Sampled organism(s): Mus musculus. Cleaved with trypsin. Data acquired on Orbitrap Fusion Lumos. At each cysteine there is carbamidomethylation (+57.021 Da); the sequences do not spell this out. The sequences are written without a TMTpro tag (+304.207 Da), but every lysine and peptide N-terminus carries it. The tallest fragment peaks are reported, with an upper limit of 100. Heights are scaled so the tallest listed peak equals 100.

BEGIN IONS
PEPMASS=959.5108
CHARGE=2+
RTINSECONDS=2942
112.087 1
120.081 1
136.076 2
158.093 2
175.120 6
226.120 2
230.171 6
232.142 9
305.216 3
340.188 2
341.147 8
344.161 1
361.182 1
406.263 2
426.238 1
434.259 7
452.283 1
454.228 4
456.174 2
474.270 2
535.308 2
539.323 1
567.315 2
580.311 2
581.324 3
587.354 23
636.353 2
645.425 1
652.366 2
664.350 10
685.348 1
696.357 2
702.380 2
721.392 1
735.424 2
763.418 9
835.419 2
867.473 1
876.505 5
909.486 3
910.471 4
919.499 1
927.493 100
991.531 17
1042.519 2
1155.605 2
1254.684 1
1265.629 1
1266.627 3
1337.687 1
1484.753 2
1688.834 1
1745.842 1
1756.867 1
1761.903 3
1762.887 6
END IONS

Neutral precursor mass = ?
Take the m/z, subtract 1.00728, multiply what remains by 2, and you get 1917.007 Da.

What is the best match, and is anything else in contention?
ETEVIDPQDLLEGR
ID confidence: 99%

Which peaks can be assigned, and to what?
- 175.120: y1
- 232.142: y2
- 361.182: y3
- 474.270: y4
- 587.354: y5
- 702.380: y6
- 927.493: y8
- 1042.519: y9
- 1155.605: y10
- 1254.684: y11
- 1484.753: y13
- 434.259: b1
- 535.308: b2
- 664.350: b3
- 763.418: b4
- 876.505: b5
- 991.531: b6
- 158.093: y1-NH3
- 344.161: y3-NH3
- 909.486: y8-H2O
- 910.471: y8-NH3
- 406.263: a1
- 636.353: a3
- 735.424: a4
- 226.120: int. PQ
- 341.147: int. DPQ
- 454.228: int. IDPQ
- 456.174: int. DPQD
- 567.315: int. PQDLL
- 696.357: int. PQDLLE
- 112.087: immonium R-NH3
- 305.216: cleaved tag